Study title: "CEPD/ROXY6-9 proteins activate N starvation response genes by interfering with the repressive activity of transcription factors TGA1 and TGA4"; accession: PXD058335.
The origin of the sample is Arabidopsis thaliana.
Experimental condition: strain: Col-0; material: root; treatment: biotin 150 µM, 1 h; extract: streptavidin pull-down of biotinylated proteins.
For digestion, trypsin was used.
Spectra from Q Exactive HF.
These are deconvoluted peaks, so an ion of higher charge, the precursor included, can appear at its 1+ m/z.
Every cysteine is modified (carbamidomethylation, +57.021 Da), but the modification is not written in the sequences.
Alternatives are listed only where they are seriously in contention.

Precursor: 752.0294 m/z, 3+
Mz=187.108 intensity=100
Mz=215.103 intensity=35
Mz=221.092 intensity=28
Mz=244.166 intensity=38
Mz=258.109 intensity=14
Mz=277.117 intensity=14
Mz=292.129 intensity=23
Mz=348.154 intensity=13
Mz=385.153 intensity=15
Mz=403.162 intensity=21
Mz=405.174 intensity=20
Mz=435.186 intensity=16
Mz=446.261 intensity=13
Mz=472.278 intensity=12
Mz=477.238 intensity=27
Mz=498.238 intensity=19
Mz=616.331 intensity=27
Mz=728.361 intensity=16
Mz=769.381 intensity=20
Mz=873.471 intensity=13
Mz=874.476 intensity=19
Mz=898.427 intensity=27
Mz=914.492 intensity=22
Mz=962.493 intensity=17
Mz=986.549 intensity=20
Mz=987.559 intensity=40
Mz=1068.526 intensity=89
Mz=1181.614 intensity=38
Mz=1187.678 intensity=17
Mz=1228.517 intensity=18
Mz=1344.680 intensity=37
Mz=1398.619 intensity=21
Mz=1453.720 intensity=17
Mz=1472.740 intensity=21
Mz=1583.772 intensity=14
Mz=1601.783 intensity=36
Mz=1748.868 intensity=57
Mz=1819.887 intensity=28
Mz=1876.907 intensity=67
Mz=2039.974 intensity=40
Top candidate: DVYGAFEQYLGLEHADTTPK
P(correct): 99%
Competing matches: none
Error: +3.3 ppm
Matched intensity: 66%
Backbone bonds with an ion: 12 of 19
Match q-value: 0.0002
Precursor neutral mass: 2253.066 Da
Peak labels: 187.108 = a2, 1068.526 = y10, 1876.907 = y17, 2039.974 = y18, 244.166 = y2, 1181.614 = y11, 1344.680 = y12, 1601.783 = y14, 215.103 = b2, 1819.887 = y16, 221.092 = int YG, 898.427 = y8, 292.129 = int QY, 1472.740 = y13, 769.381 = y7, 405.174 = int FEQ, 435.186 = b4, 728.361 = y13-NH3++, 277.117 = int FE, 1583.772 = y14-H2O, 258.109 = int EQ, 446.261 = y4, 348.154 = int AFE